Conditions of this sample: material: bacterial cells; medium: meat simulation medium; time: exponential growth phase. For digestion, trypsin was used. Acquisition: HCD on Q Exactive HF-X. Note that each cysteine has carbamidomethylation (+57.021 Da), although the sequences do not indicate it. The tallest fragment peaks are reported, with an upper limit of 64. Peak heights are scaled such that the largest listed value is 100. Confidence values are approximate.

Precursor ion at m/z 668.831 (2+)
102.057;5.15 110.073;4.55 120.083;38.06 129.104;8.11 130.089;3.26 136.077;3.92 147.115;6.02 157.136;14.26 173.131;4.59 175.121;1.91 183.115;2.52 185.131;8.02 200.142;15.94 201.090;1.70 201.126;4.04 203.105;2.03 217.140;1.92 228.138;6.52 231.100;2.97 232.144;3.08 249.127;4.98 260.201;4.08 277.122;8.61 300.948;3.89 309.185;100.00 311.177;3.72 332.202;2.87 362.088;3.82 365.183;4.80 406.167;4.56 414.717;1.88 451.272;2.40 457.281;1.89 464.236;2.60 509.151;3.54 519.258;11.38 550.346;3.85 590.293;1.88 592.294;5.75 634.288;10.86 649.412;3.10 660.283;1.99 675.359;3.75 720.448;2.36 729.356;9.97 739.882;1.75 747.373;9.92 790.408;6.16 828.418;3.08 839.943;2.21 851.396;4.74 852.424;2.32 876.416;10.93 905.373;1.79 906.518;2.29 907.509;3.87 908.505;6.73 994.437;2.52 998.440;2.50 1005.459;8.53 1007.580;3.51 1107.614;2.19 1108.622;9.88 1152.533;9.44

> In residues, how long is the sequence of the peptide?
Peptide length = 12 residues.

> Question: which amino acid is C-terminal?
Arginine [R].

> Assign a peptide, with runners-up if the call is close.
AIFEELDGTEGR
Estimated confidence: 99%

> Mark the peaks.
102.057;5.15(imm. E) 110.073;4.55(none) 120.083;38.06(imm. F) 129.104;8.11(none) 130.089;3.26(none) 136.077;3.92(none) 147.115;6.02(none) 157.136;14.26(a2) 173.131;4.59(none) 175.121;1.91(y1) 183.115;2.52(none) 185.131;8.02(b2) 200.142;15.94(none) 201.090;1.70(none) 201.126;4.04(none) 203.105;2.03(none) 217.140;1.92(none) 228.138;6.52(none) 231.100;2.97(none) 232.144;3.08(y2) 249.127;4.98(none) 260.201;4.08(none) 277.122;8.61(none) 300.948;3.89(none) 309.185;100.00(none) 311.177;3.72(none) 332.202;2.87(b3) 362.088;3.82(none) 365.183;4.80(y7-18(2+)) 406.167;4.56(FEE internal) 414.717;1.88(none) 451.272;2.40(none) 457.281;1.89(none) 464.236;2.60(none) 509.151;3.54(none) 519.258;11.38(y5) 550.346;3.85(none) 590.293;1.88(b5) 592.294;5.75(none) 634.288;10.86(y6) 649.412;3.10(none) 660.283;1.99(none) 675.359;3.75(none) 720.448;2.36(none) 729.356;9.97(y7-18) 739.882;1.75(none) 747.373;9.92(y7) 790.408;6.16(none) 828.418;3.08(none) 839.943;2.21(none) 851.396;4.74(none) 852.424;2.32(none) 876.416;10.93(y8) 905.373;1.79(none) 906.518;2.29(none) 907.509;3.87(none) 908.505;6.73(none) 994.437;2.52(none) 998.440;2.50(none) 1005.459;8.53(y9) 1007.580;3.51(none) 1107.614;2.19(none) 1108.622;9.88(none) 1152.533;9.44(y10)
Apparently also in the isolation window: HSLIVVAEGVM[+15.9949]GGNEFAEK/3 at m/z 668.34, with 147.115 (y1), 451.272 (b4), 550.346 (b5), 649.412 (b6), 720.448 (b7), 851.396 (y8), 906.518 (b9), 998.440 (y9)